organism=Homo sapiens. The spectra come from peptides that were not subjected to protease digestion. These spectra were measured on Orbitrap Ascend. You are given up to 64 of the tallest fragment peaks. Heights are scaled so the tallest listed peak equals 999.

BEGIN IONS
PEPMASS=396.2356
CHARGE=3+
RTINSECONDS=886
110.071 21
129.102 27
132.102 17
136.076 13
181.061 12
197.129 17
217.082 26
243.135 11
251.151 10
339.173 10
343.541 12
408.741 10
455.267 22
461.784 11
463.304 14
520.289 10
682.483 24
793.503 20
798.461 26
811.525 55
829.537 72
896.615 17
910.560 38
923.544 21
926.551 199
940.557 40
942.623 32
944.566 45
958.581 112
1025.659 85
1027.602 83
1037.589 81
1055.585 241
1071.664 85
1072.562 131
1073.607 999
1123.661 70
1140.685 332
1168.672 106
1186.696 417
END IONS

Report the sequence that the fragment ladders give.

With m/z 396.2356 and charge 3+, the precursor has a neutral mass of 1185.685 Da.

In the y series, reading runs from the C-terminus and begins at water plus a proton (19.018):
y1 132.102: +113.084 = L/I
y ion 829.537: +697.435 = a stretch of undetermined residues
y ion 942.623: +113.086 = L/I
y ion 1071.664: +129.041 = E
Remaining mass between the last y ion and MH+: 115.03 = D

b series, N-terminal residue first, counted from a proton (1.007):
b ion 798.461: +797.454 = a stretch of undetermined residues
b ion 926.551: +128.090 = K
b ion 1055.585: +129.034 = E
Interval from the last b ion to the full peptide (MH+ less H2O): 113.10 = L/I

The complement of y 829.537 lies 440.30 from b 798.461: a stretch of undetermined residues

Together the steps give DEL{440.30}KEL, with each open stretch written as its mass. Each L may be isoleucine.

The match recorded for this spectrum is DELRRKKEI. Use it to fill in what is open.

Gap 440.30 -> RRK (440.297)
Whole peptide: calculated 1185.683 Da, measured 1185.685.

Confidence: 0.99
Ions assigned:
mz,ion
1186.696,parent
1055.585,b8
926.551,b7
1071.664,y8
1027.602,a8
1037.589,b8-H2O
829.537,y6
811.525,y6-H2O
942.623,y7
798.461,b6
217.082,a2
455.267,b7-NH3++
132.102,y1
463.304,y7-NH3++
243.135,y2-H2O